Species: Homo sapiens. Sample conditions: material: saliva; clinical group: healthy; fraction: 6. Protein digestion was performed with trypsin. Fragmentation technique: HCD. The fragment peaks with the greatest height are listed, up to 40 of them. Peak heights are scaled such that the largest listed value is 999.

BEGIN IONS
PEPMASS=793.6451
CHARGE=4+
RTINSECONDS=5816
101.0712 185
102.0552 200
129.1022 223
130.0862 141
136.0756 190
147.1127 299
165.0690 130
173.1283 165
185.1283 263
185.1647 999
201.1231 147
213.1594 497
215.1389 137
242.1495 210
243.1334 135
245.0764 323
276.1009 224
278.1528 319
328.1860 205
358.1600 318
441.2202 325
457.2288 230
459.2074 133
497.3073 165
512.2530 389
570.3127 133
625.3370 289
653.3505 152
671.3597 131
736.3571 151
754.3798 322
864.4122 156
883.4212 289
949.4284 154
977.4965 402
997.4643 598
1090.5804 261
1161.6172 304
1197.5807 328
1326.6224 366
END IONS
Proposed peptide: VLDELTLSKTDLEM(ox)QIESLNEELAYMK
Confidence: 0.99
Chemical formula: C137H227N31O50S2 | Theoretical neutral mass: 3170.5614 Da | Precursor error: -3.2 ppm | Bonds covered: 15 of 26 | Organism: Homo sapiens
Assignments: 147.1127 [y1] | 278.1528 [y2] | 441.2202 [y3] | 512.2530 [y4] | 625.3370 [y5] | 754.3798 [y6] | 883.4212 [y7] | 997.4643 [y8] | 1197.5807 [y10] | 1326.6224 [y11] | 213.1594 [b2] | 328.1860 [b3] | 457.2288 [b4] | 570.3127 [b5] | 671.3597 [b6] | 129.1022 [y1-H2O] | 130.0862 [y1-NH3] | 653.3505 [b6-H2O] | 185.1647 [a2] | 173.1283 [int. LS-CO] | 185.1283 [int. LA] | 201.1231 [int. LS] | 215.1389 [int. LT] | 242.1495 [int. QI] | 243.1334 [int. EL] | 245.0764 [int. DE] | 276.1009 [int. M(ox)Q] | 358.1600 [int. LDE] | 459.2074 [int. DELT] | 101.0712 [immonium Q] | 102.0552 [immonium E] | 136.0756 [immonium Y]